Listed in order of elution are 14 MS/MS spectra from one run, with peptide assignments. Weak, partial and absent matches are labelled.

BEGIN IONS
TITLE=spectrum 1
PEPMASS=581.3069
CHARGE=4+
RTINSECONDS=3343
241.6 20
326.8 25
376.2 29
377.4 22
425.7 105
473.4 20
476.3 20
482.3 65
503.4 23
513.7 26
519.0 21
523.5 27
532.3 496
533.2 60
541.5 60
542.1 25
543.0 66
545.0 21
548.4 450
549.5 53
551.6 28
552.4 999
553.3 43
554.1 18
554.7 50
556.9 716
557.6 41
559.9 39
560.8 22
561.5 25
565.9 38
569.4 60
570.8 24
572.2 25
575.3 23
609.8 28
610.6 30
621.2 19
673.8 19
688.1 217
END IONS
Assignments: none
Match: unassigned

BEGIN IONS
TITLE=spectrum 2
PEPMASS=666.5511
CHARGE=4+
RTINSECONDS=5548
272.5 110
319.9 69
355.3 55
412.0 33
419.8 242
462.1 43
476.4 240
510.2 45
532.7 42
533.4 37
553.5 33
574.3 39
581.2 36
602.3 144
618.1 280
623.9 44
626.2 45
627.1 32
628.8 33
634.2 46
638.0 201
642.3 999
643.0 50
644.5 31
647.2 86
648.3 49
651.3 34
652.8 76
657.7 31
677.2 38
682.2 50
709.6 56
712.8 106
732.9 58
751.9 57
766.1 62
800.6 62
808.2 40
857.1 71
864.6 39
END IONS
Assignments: 272.5 (y2); 510.2 (y4); 602.3 (y10^2); 800.6 (y13^2); 857.1 (y14^2); 709.6 (b5); 419.8 (b6^2); 476.4 (b7^2); 647.2 (b10^2); 864.6 (y15-H3PO4^2); 682.2 (b11-H3PO4^2); 642.3 (precursor-H3PO4^4)
Match: [TMT6plex]-VDHGAEIITQS[Phospho]PS[Phospho]RSSVAS[Phospho]PR
P(correct): 0.25
Close rivals: [TMT6plex]-VDHGAEIITQS[Phospho]PSRS[Phospho]SVAS[Phospho]PR (0.25); [TMT6plex]-VDHGAEIITQS[Phospho]PSRSS[Phospho]VAS[Phospho]PR (0.20)

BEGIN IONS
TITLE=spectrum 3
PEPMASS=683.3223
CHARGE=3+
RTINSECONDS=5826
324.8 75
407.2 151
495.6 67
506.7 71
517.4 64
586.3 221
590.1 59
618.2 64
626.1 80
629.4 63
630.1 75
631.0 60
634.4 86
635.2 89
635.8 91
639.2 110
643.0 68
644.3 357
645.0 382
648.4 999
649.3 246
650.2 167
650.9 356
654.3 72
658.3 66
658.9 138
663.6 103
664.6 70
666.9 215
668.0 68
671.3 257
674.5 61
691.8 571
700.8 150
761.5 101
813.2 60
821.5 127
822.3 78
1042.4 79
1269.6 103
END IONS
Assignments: 407.2 (y4); 648.4 (y7); 324.8 (y7^2); 761.5 (y8); 1042.4 (b7); 644.3 (b10^2); 1269.6 (b10-H2O); 635.2 (b10-H2O^2); 691.8 (b11-H2O^2); 700.8 (b11^2 or b12-H3PO4^2); 650.9 (precursor-H3PO4^3); 649.3 (y7+i)
Match: [TMT6plex]-TLSQS[Phospho]SESGTLPSGPPGH
P(correct): 0.30
Close rivals: [TMT6plex]-TLSQSS[Phospho]ESGTLPSGPPGH (0.25); [TMT6plex]-TLS[Phospho]QSSESGTLPSGPPGH (0.15); [TMT6plex]-TLSQSSES[Phospho]GTLPSGPPGH (0.15)

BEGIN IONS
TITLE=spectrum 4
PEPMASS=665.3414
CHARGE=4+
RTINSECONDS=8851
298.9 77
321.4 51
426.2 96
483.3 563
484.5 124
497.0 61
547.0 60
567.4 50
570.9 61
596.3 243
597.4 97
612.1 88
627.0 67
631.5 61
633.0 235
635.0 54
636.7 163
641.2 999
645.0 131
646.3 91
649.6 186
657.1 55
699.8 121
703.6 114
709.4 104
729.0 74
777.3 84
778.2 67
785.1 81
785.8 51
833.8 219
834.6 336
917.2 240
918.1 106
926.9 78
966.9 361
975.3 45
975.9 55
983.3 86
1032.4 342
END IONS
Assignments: 426.2 (y4); 483.3 (y5); 596.3 (y6); 298.9 (y6^2); 709.4 (y7); 497.0 (y10^2); 635.0 (y12^2); 703.6 (y13^2); 1032.4 (b17^2); 785.1 (b13-H3PO4^2); 926.9 (b16-H3PO4^2); 983.3 (b17-H3PO4^2); 777.3 (b12^2 or b21-H3PO4^3); 833.8 (b14-H3PO4^2 or b13^2); 917.2 (y17^2 or b15-H2O^2); 966.9 (b16-H2O^2 or b16-NH3^2); 641.2 (precursor-H3PO4^4); 597.4 (y6+i)
Match: [TMT6plex]-SAS[Phospho]AEAANEIHYIPSVLIGGHGR
P(correct): 0.50
Close rivals: [TMT6plex]-S[Phospho]ASAEAANEIHYIPSVLIGGHGR (0.25)

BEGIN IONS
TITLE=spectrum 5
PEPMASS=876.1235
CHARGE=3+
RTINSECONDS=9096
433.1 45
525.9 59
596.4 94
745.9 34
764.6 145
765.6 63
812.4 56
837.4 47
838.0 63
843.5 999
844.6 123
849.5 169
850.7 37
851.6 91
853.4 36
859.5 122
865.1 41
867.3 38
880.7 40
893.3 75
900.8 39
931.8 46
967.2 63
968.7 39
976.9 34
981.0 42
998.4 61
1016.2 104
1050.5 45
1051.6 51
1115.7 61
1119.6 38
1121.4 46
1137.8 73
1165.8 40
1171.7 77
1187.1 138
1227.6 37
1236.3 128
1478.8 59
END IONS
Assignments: 596.4 (y5); 1050.5 (y7); 1016.2 (b15^2); 1121.4 (b17^2); 1236.3 (b19^2); 1478.8 (b13-H3PO4); 967.2 (b15-H3PO4^2); 1187.1 (b19-H3PO4^2 or b18^2); 843.5 (precursor-H3PO4^3)
Match: [TMT6plex]-TGMYVATLAGSQS[Phospho]PK[TMT6plex]PLMVH
P(correct): 0.45
Close rivals: [TMT6plex]-TGMYVATLAGS[Phospho]QSPK[TMT6plex]PLMVH (0.10)

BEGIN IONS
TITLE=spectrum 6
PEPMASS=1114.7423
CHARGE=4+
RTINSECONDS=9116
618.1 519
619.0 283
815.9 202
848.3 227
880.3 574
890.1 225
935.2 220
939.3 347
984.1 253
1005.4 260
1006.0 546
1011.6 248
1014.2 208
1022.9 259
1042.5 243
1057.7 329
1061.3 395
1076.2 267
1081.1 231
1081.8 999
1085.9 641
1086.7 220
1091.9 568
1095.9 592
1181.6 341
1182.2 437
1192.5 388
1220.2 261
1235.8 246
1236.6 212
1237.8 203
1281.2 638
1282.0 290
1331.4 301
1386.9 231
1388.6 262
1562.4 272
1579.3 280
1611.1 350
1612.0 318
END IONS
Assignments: 880.3 (y7); 1006.0 (y17^2); 1181.6 (y20^2); 1281.2 (y22^2); 1611.1 (b28^2); 1042.5 (b19-H3PO4^2)
Match: [TMT6plex]-ASQPS[Phospho]PPAQEAGYSTLAQSYTPDHPSELPEEPSS[Phospho]PQER with an M+1 precursor
P(correct): 0.30
Close rivals: [TMT6plex]-ASQPS[Phospho]PPAQEAGYSTLAQSYTPDHPSELPEEPS[Phospho]SPQER with an M+1 precursor (0.05); [TMT6plex]-AS[Phospho]QPSPPAQEAGYSTLAQSYTPDHPSELPEEPSS[Phospho]PQER with an M+1 precursor (0.05)

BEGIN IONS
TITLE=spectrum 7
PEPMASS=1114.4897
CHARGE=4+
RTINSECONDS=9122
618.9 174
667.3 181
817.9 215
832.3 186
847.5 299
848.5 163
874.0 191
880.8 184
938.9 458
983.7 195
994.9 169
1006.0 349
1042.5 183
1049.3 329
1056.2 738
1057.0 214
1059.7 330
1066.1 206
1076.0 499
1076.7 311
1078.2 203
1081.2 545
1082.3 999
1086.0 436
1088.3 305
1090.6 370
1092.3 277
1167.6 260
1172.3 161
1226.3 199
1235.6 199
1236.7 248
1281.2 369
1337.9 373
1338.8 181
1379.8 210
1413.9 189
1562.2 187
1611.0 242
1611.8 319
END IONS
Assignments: 1076.0 (y19^2); 1337.9 (y23^2); 1059.7 (b9); 1042.5 (b9-NH3)
Match: [TMT6plex]-LGNDSASANIT[Phospho]IVESNDLT[Phospho]TGM[Oxidation]SASTERPYVSSES[Phospho]PIR
P(correct): 0.20
Close rivals: [TMT6plex]-LGNDSASANIT[Phospho]IVESNDLTTGM[Oxidation]SAS[Phospho]TERPYVSSES[Phospho]PIR (0.15)

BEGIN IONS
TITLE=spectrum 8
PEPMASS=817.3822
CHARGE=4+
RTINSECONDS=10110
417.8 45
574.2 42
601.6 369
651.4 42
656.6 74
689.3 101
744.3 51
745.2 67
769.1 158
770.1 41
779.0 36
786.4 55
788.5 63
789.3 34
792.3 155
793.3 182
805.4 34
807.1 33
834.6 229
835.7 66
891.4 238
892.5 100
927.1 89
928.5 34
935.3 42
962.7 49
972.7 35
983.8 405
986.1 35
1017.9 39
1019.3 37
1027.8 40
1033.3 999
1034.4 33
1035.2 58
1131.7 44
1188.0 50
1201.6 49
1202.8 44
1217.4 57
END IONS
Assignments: 574.2 (y5); 834.6 (y7); 417.8 (y7^2); 891.4 (y8); 962.7 (y9); 1201.6 (y12); 601.6 (y12^2); 927.1 (b13^2); 1188.0 (b19^2); 983.8 (b14^2 or b15-H3PO4^2); 1033.3 (b15^2 or y10); 835.7 (y7+i); 892.5 (y8+i)
Match: [TMT6plex]-YAAS[Phospho]DS[Phospho]EPERDELLVPAAAGPYATVQR with an M+1 precursor
P(correct): 0.55
Close rivals: [TMT6plex]-Y[Phospho]AASDS[Phospho]EPERDELLVPAAAGPYATVQR with an M+1 precursor (0.20); [TMT6plex]-Y[Phospho]AAS[Phospho]DSEPERDELLVPAAAGPYATVQR with an M+1 precursor (0.15)

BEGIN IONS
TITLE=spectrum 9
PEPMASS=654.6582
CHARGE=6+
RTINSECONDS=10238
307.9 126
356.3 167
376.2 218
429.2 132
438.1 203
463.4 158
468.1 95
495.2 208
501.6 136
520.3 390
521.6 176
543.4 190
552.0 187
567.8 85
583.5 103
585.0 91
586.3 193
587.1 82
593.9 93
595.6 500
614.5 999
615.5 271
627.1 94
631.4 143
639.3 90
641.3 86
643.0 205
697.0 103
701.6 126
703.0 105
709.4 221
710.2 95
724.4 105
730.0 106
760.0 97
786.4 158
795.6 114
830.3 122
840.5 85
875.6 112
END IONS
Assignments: 376.2 (y1); 463.4 (y2); 520.3 (y3); 875.6 (y6); 552.0 (y8^2); 595.6 (y9^2); 795.6 (y13^2); 543.4 (b3); 614.5 (b4); 840.5 (b6); 631.4 (y4-H2O); 615.5 (b4+i)
Match: [TMT6plex]-AELAPETTET[Phospho]PVETPETVQATDLSLNPEEGSK[TMT6plex] with an M+1 precursor
P(correct): 0.30
Close rivals: [TMT6plex]-AELAPETTETPVET[Phospho]PETVQATDLSLNPEEGSK[TMT6plex] with an M+1 precursor (0.25); [TMT6plex]-AELAPETTETPVETPETVQATDLS[Phospho]LNPEEGSK[TMT6plex] with an M+1 precursor (0.10); [TMT6plex]-AELAPETTETPVETPET[Phospho]VQATDLSLNPEEGSK[TMT6plex] with an M+1 precursor (0.05)

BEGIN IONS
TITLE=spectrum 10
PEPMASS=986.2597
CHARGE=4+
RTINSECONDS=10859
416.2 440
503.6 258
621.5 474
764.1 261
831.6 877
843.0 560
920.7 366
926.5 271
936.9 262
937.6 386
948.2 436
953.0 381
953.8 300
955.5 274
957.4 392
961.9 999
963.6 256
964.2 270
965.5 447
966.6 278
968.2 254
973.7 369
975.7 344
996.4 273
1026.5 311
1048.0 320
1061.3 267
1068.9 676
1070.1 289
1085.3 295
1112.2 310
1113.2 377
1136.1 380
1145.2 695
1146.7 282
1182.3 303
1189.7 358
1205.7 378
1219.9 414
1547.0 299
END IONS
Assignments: 621.5 (y4); 831.6 (y6); 975.7 (y17^2); 843.0 (b15^2); 1145.2 (b21^2); 764.1 (b21^3); 1189.7 (b34^3); 926.5 (y17-H3PO4^2); 996.4 (b19-H3PO4^2); 1547.0 (y29^2 or b29-H2O^2); 961.9 (precursor-H3PO4^4)
Match: [TMT6plex]-RAS[Phospho]AGPVPGAVVIAEGLHPSLPSPTGNST[Phospho]PLGTSK[TMT6plex] with an M+1 precursor
P(correct): 0.15
Close rivals: [TMT6plex]-RAS[Phospho]AGPVPGAVVIAEGLHPSLPSPTGN[Deamidated]S[Phospho]TPLGTSK[TMT6plex] (0.10); [TMT6plex]-RAS[Phospho]AGPVPGAVVIAEGLHPSLPS[Phospho]PTGNSTPLGTSK[TMT6plex] with an M+1 precursor (0.10); [TMT6plex]-RAS[Phospho]AGPVPGAVVIAEGLHPSLPSPTGNS[Phospho]TPLGTSK[TMT6plex] with an M+1 precursor (0.05)

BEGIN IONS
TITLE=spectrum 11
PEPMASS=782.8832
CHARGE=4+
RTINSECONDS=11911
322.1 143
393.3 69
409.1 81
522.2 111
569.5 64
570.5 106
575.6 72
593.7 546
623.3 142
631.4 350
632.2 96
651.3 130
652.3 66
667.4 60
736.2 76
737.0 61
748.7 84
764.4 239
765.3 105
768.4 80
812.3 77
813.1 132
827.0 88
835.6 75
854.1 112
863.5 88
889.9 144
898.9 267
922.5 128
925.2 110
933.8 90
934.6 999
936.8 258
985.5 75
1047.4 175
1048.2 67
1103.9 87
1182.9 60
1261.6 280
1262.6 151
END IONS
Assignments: 322.1 (y2); 393.3 (y3); 522.2 (y4); 651.3 (y5); 764.4 (y6); 835.6 (y7); 922.5 (y8); 1261.6 (y11); 631.4 (y11^2); 748.7 (b11^2); 813.1 (b13^2); 863.5 (b14^2); 898.9 (b15^2); 934.6 (b16^2); 1047.4 (b18^2); 1103.9 (b19^2); 889.9 (b15-H2O^2); 652.3 (y5+i); 765.3 (y6+i); 1262.6 (y11+i)
Match: [TMT6plex]-RLSLES[Phospho]EGAN[Deamidated]EGATAAPELSALEEAFR
P(correct): 0.70
Close rivals: [TMT6plex]-RLSLESEGANEGAT[Phospho]AAPELSALEEAFR with an M+1 precursor (0.10); [TMT6plex]-RLSLES[Phospho]EGANEGATAAPELSALEEAFR with an M+1 precursor (0.05)

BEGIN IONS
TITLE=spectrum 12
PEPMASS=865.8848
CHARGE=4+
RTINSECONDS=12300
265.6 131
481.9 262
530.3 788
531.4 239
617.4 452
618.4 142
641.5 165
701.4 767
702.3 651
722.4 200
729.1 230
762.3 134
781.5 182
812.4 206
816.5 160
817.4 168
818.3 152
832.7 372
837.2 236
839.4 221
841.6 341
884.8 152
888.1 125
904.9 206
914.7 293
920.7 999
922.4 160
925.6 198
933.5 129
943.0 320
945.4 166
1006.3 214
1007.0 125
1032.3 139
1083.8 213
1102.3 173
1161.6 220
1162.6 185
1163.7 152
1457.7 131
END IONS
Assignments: none
Match: not identified

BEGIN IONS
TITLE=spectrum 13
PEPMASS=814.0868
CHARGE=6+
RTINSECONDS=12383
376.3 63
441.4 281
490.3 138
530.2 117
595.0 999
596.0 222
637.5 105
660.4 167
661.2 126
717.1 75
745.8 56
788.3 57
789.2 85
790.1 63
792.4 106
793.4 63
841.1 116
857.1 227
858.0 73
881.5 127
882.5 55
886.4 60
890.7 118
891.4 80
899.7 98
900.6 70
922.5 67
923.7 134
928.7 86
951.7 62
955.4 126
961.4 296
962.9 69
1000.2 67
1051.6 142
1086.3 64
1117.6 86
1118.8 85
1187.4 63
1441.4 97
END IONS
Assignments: 376.3 (y1); 490.3 (y2); 637.5 (y3); 881.5 (y5); 441.4 (y5^2); 595.0 (y8^2); 660.4 (y9^2); 717.1 (y10^2); 745.8 (y11^2); 789.2 (y12^2); 922.5 (y15^2); 530.2 (b5^2); 857.1 (b11^2); 1051.6 (b15^2); 1441.4 (b22^2); 1086.3 (b16-H3PO4^2); 882.5 (y5+i)
Match: [TMT6plex]-SQQQK[TMT6plex]PEEEAVSSSQS[Phospho]PTATEIPGPLGSGLMPPLPFFNK[TMT6plex] with an M+1 precursor
P(correct): 0.50
Close rivals: [TMT6plex]-SQQQK[TMT6plex]PEEEAVS[Phospho]SSQSPTATEIPGPLGSGLMPPLPFFNK[TMT6plex] with an M+1 precursor (0.10); [TMT6plex]-SQQQK[TMT6plex]PEEEAVSSS[Phospho]QSPTATEIPGPLGSGLMPPLPFFNK[TMT6plex] with an M+1 precursor (0.05); [TMT6plex]-SQQQK[TMT6plex]PEEEAVSSSQSPTAT[Phospho]EIPGPLGSGLMPPLPFFNK[TMT6plex] with an M+1 precursor (0.05)

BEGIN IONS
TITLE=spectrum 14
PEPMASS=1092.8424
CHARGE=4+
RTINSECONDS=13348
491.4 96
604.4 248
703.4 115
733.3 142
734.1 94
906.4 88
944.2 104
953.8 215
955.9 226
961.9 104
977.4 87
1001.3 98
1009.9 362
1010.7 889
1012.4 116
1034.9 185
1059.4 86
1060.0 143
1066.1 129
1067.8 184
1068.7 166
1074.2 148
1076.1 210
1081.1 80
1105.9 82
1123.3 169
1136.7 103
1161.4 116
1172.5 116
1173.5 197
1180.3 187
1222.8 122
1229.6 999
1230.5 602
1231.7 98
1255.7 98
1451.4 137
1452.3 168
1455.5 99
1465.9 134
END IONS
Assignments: 491.4 (y2); 604.4 (y3); 703.4 (y4); 1465.9 (y12); 733.3 (y12^2); 1012.4 (y17^2); 953.8 (b13^2); 1229.6 (b18^2); 1180.3 (b18-H3PO4^2); 1009.9 (b15-H3PO4^2 or b14^2)
Match: [TMT6plex]-LIEGLK[TMT6plex]S[Phospho]PDTSLLLPDLLPMTDPFGSTSDAVIDK[TMT6plex] with an M+2 precursor
P(correct): 0.55
Close rivals: [TMT6plex]-LIEGLK[TMT6plex]SPDTS[Phospho]LLLPDLLPMTDPFGSTSDAVIDK[TMT6plex] with an M+2 precursor (0.20); [TMT6plex]-LIEGLK[TMT6plex]SPDT[Phospho]SLLLPDLLPMTDPFGSTSDAVIDK[TMT6plex] with an M+2 precursor (0.10)

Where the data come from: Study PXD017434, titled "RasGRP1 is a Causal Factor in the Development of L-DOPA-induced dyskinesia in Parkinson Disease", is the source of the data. The specimen is from Mus musculus. The study asks how striatal RasGRP1 contributes to L-DOPA-induced dyskinesia in a 6-hydroxydopamine lesioned mouse model of Parkinson disease. Striatum from wild type and RasGRP1 knockout mice treated with L-DOPA was analysed by TMT-labelled phosphoproteomics, with both genotypes multiplexed in each plex. Striatum lysed in RIPA, acetone precipitated, reduced/alkylated, trypsin digested, TMT labelled and pooled; phosphopeptides enriched with Fe-NTA; nanoLC on PepMap C18 (240 min gradient), Orbitrap Fusion SPS-MS3. The sample: material: striatum; treatment: L-DOPA; extract: phosphopeptide enrichment (Fe-NTA). Protease: trypsin. The instrument was Orbitrap Fusion, and the fragmentation method was CID. MS2 resolution: low (0.5 m/z tolerance).